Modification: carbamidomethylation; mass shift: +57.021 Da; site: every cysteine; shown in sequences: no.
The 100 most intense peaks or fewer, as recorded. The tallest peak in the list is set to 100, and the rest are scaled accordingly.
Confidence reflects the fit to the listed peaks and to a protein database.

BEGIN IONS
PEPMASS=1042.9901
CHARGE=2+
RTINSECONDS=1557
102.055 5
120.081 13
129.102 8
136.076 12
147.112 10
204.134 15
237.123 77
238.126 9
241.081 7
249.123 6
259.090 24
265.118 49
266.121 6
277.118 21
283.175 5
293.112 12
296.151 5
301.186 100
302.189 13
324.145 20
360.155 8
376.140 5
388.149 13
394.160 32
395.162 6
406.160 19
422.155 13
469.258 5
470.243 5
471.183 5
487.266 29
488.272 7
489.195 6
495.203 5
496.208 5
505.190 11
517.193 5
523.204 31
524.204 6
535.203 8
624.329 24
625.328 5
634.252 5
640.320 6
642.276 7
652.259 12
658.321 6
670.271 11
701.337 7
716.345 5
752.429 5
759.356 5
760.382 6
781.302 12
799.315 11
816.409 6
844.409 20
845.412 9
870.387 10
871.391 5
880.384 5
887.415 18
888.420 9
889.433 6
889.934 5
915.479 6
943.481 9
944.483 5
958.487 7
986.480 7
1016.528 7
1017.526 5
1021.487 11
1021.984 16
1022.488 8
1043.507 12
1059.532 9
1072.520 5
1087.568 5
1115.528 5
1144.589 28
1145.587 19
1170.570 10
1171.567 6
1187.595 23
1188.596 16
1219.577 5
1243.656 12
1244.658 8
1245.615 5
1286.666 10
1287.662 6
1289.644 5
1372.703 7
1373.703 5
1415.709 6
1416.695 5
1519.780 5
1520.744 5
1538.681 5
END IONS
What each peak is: 102.055: immonium E; 120.081: immonium F; 129.102: y(1)-H2O; 136.076: immonium Y; 147.112: y(1); 204.134: y(2); 237.123: a(2); 238.126: a(2) 13C; 241.081: internal EE-H2O; 249.123: internal EF-CO; 259.090: internal EE; 265.118: b(2); 266.121: b(2) 13C; 277.118: internal EF; 283.175: y(3)-H2O; 293.112: internal YE; 296.151: internal HW-CO; 301.186: y(3); 302.189: y(3) 13C; 324.145: internal HW; 388.149: internal EEF-H2O; 394.160: b(3); 395.162: b(3) 13C; 406.160: internal EEF; 422.155: internal YEE; 469.258: y(4)-H2O; 470.243: y(4)-NH3; 487.266: y(4); 488.272: y(4) 13C; 505.190: b(4)-H2O; 523.204: b(4); 524.204: b(4) 13C; 535.203: internal EEFE; 624.329: y(5); 625.328: y(5) 13C; 642.276: a(5); 652.259: b(5)-H2O; 670.271: b(5); 781.302: b(6)-H2O; 799.315: b(6); 958.487: y(7); 1059.532: y(8); 1170.570: y(10)-NH3; 1171.567: y(10)-NH3 13C; 1187.595: y(10); 1188.596: y(10) 13C; 1286.666: y(11); 1287.662: y(11) 13C; 1415.709: y(12)
Putative peptide: TYEEFEVGATYK[Carbamyl]HWPGK [85%]
Theoretical neutral mass: 2083.9640 Da
Intensity explained: 66%
Source protein: MaoC family dehydratase (SCO6470, Q9ZBK4)
Precursor neutral mass: 2083.966 Da
Order taken from the database: T1-Y2, G8-A9, Y11-K12

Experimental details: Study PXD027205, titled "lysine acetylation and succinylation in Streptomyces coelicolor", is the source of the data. Taxon: Streptomyces coelicolor. The protease used was trypsin. The instrument in this experiment was Q Exactive HF-X; ions were fragmented by HCD.